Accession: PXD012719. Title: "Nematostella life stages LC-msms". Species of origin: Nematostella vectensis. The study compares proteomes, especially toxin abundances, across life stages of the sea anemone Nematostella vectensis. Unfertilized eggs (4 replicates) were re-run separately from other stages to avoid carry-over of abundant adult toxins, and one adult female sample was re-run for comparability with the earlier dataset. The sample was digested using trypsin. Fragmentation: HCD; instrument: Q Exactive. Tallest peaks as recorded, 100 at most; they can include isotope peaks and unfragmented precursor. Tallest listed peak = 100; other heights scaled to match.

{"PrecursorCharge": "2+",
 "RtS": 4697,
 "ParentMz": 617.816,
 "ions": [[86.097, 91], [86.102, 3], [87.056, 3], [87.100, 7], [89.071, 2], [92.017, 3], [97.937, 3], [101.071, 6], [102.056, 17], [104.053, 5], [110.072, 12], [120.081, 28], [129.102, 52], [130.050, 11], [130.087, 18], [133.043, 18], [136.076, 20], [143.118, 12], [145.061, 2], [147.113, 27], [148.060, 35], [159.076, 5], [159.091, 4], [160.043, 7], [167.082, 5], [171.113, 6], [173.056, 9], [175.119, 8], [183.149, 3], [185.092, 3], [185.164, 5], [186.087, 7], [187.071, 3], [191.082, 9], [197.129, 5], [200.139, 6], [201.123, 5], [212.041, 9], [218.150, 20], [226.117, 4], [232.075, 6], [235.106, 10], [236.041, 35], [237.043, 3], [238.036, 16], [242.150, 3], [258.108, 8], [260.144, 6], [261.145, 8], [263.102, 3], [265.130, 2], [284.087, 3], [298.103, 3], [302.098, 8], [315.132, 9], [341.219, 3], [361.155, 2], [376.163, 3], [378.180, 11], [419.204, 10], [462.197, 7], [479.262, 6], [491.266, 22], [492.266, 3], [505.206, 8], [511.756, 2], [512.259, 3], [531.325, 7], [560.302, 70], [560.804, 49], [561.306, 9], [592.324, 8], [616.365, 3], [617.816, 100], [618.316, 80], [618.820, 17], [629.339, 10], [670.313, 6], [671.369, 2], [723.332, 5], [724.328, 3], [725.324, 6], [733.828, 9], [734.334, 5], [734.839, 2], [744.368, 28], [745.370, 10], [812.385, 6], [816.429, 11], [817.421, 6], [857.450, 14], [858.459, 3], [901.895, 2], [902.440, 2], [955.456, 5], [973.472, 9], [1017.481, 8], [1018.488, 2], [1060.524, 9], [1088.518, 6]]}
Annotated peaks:
* 86.097 = imm L/I
* 87.100 = imm L/I isotope
* 120.081 = imm F
* 129.102 = y1-H2O
* 130.087 = y1-NH3
* 133.043 = imm C(cam)
* 147.113 = y1
* 200.139 = y2-H2O
* 201.123 = y2-NH3
* 218.150 = y2
* 232.075 = int C(+57.02)A
* 235.106 = a2
* 263.102 = b2
* 361.155 = y3-NH3
* 378.180 = y3
* 419.204 = b3
* 491.266 = y4
* 492.266 = y4 isotope
* 560.302 = y9 2+
* 560.804 = y9 2+ isotope
* 561.306 = y9 2+ 2nd isotope
* 617.816 = p 2+
* 618.316 = p 2+ isotope
* 618.820 = p 2+ 2nd isotope
* 629.339 = b5
* 744.368 = b6
* 745.370 = b6 isotope
* 816.429 = y7
* 857.450 = b7
* 858.459 = b7 isotope
* 1017.481 = b8
* 1018.488 = b8 isotope
* 1060.524 = a9
* 1088.518 = b9
ID: DFRPLDLC(+57.02)AK
Est. probability: 99%
Modified residues: carbamidomethylation on C8 | Formula: C54H87N15O16S | Intensity explained: 63% | Bonds covered: 8 of 9 | Measured neutral mass: 1233.617 Da | Residues the ladder does not order: P4-L5